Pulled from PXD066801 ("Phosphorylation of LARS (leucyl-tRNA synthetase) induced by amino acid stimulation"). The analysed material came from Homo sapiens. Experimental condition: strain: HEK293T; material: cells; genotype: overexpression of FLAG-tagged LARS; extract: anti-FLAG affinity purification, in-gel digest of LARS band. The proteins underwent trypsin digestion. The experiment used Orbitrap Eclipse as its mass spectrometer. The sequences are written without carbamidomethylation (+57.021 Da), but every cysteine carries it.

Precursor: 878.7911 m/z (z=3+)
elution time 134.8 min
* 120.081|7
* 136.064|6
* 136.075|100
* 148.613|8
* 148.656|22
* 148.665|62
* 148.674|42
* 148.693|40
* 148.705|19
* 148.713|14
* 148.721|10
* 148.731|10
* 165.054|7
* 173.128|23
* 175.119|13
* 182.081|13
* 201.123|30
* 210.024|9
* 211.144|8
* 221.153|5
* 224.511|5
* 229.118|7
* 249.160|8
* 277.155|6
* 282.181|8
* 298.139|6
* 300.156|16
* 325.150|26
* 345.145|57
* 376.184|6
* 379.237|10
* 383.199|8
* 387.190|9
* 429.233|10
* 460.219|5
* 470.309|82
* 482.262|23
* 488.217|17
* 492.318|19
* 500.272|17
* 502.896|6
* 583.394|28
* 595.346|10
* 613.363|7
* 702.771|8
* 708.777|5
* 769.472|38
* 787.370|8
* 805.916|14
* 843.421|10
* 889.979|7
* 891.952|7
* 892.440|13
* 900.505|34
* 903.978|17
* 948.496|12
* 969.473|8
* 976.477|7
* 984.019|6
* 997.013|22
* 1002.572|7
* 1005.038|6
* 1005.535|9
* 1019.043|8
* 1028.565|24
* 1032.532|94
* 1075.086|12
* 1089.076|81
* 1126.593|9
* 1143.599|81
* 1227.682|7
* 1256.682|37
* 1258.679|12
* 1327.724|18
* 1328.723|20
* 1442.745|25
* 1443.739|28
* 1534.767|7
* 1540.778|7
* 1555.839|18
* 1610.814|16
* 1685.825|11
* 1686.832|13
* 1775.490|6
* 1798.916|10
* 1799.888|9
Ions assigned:
182.08: y1 +Y
345.15: y2 +Y
211.14: b2 +LP
282.18: b3 +A
379.24: b4 +P
492.32: b5 +L
1002.57: b10
1610.81: b16
805.92: b16 2+
903.98: b18 2+ +PV
997.01: b19 2+ +W
1032.53: b20 2+ +A
1089.08: b21 2+ +L
136.08: imm. Y
Rank 1: LPAPLPGLQDGEVEGHPVWALIYY (99%)
Error: -0.6 ppm | Bonds covered: 12 of 23 | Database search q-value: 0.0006 | Protein: Nuclear pore complex protein Nup93 (NUP93, Q8N1F7) | Location: 301-324 | Observed mass: 2633.351 Da | Peptide ends: one end was not made by the enzyme